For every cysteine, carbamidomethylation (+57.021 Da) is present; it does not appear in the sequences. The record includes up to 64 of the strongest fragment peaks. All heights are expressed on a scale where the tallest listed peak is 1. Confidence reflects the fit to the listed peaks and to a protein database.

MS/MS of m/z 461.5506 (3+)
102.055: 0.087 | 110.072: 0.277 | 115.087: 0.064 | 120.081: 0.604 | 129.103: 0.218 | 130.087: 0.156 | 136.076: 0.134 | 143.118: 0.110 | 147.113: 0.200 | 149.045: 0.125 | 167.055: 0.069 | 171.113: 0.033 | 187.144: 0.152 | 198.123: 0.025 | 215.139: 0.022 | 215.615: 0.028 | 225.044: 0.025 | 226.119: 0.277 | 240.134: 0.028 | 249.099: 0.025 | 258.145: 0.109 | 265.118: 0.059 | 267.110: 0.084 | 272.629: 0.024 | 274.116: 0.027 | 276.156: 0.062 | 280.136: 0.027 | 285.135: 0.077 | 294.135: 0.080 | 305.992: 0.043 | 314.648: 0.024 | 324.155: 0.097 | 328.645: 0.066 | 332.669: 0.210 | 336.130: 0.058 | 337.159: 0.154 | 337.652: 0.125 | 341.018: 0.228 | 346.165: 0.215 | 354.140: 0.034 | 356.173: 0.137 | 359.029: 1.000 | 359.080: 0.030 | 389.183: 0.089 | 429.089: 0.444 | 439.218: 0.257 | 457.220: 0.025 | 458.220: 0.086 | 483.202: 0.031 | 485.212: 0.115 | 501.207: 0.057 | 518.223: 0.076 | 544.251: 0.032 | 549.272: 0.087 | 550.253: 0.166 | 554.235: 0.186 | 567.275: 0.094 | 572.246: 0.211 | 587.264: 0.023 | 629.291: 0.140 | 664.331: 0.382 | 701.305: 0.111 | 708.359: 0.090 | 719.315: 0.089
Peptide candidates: {"AFHESFPQYEK": "99%"}
Modifications: none | Theoretical neutral mass: 1381.6303 Da | Precursor mass error: -0.2 ppm | Share of listed intensity explained: 58% | Bonds covered: 8 of 10 | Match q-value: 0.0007 | Residues whose order the peaks leave open: A1-H3
What each peak is:
102.06 imm. E
110.07 imm. H
120.08 imm. F
129.10 y1-H2O
130.09 y1-NH3
136.08 imm. Y
147.11 y1
198.12 PQ-CO internal
226.12 PQ internal
249.10 HE-H2O internal
258.15 y2-H2O
267.11 HE internal
276.16 y2
285.14 FH internal
324.16 y5-NH3 2+
332.67 y5 2+
336.13 HES-H2O internal
354.14 HES internal
356.17 b3
389.18 PQY internal
439.22 y3
457.22 a4
485.21 b4
501.21 FHES internal
518.22 PQYE internal
544.25 a5
549.27 y4-H2O
550.25 y4-NH3
554.24 b5-H2O
567.28 y4
572.25 b5
664.33 y5
701.31 b6-H2O
719.32 b6

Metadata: Species of origin: Clostridioides difficile 630. Conditions of this sample: strain: 630; material: spores; extract: total spore proteins, urea 8 M. Digestion protease: trypsin. Acquisition: HCD on Q Exactive HF.